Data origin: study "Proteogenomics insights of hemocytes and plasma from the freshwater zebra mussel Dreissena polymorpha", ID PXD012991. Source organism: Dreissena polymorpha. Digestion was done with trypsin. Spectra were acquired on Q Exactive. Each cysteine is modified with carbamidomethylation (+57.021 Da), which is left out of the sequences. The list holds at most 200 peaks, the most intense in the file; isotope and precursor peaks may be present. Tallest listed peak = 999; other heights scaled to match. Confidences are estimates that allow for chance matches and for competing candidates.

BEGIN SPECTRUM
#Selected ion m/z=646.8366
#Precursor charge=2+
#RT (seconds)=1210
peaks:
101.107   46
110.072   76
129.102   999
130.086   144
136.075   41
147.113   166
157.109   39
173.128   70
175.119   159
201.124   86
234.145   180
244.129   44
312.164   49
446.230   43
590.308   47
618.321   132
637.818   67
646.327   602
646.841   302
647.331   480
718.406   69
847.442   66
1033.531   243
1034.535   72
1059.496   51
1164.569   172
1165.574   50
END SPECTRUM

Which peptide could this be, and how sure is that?
1) KMWEKENISK, probability 99%

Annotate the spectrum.
y1	147.113
y2	234.145
y5	590.308
y6	718.406
y7	847.442
y8	1033.531
y9	1164.569
b3	446.230
y1-H2O	129.102
y1-NH3	130.086
a1	101.107
prec-H2O^2	637.818
y8 iso1	1034.535
y9 iso1	1165.574